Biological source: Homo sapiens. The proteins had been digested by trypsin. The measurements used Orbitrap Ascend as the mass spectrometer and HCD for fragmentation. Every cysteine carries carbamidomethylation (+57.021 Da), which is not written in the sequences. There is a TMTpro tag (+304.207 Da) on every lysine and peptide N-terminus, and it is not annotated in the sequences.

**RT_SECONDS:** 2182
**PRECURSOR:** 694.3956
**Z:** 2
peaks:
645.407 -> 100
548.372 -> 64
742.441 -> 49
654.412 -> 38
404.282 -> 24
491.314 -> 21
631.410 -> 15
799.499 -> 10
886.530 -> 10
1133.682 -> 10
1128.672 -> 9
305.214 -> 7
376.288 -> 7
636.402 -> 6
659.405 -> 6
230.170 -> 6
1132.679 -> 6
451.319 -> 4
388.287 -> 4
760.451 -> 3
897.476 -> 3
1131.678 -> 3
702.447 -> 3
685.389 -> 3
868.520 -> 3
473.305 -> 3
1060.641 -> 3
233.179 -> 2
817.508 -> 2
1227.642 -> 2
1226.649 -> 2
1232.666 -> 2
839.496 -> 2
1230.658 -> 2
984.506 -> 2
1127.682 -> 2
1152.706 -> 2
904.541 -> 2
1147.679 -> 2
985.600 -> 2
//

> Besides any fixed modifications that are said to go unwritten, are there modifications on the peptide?
Yes, namely phosphorylation on T5.

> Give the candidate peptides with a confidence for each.
VSPAT(+79.97)PK, probability 99%

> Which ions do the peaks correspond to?
| m/z | ion |
|---|---|
| 451.319 | y1 |
| 548.372 | y2 |
| 897.476 | y5 |
| 984.506 | y6 |
| 404.282 | b1 |
| 491.314 | b2 |
| 659.405 | b4 |
| 631.410 | y3-H3PO4 |
| 702.447 | y4-H3PO4 |
| 799.499 | y5-H3PO4 |
| 886.530 | y6-H3PO4 |
| 473.305 | b2-H2O |
| 742.441 | b5-H3PO4 |
| 839.496 | b6-H3PO4 |
| 376.288 | a1 |
| 645.407 | precursor-H3PO4(2+) |
| 685.389 | precursor-H2O(2+) |
| 305.214 | intact tag |

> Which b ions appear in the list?
b1, b2 and b4.

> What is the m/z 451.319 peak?
The signal at m/z 451.319 corresponds to y1, namely the last residue (K), charge 1+.

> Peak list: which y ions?
y1, y2, y5 and y6.